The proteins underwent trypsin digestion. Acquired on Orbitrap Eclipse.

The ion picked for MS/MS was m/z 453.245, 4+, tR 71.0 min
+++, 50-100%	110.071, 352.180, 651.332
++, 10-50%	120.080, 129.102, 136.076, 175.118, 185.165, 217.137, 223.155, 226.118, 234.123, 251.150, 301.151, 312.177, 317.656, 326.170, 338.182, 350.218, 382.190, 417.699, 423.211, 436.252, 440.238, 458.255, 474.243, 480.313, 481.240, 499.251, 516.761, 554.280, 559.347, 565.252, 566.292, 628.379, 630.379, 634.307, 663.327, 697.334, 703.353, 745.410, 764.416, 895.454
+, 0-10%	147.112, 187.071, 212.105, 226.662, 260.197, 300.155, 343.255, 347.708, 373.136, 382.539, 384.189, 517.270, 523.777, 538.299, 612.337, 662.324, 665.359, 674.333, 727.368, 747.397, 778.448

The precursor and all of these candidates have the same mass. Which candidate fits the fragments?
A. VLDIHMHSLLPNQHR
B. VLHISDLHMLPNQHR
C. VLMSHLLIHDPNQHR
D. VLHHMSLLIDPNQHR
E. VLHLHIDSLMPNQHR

Which one? B, VLHISDLHMLPNQHR.

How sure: 99%
Matched peaks: 110.071 imm(H), 651.332 y5, 251.150 internal-LH, 175.118 y1, 223.155 internal-LH-CO, 764.416 y6, 326.170 y5(2+), 185.165 a2, 350.218 b3, 312.177 y2, 895.454 y7, 634.307 y5-NH3, 554.280 y4, 458.255 b8(2+), 423.211 y3-NH3, 382.190 internal-LHM, 338.182 internal-HIS, 440.238 y3, 516.761 y8(2+), 317.656 y5-NH3(2+), 778.448 b7, 674.333 y11(2+), 665.359 b6, 747.397 y6-NH3, 212.105 internal-PN, 523.777 b9(2+), 382.539 y9(3+)
Another precursor seems to contribute: KGDPTLDAGELLK, charge 3, m/z 452.92; its peaks: 147.112 y1, 260.197 y2, 301.151 b3, 499.251 b5, 559.347 y5, 612.337 b6, 630.379 y6, 745.410 y7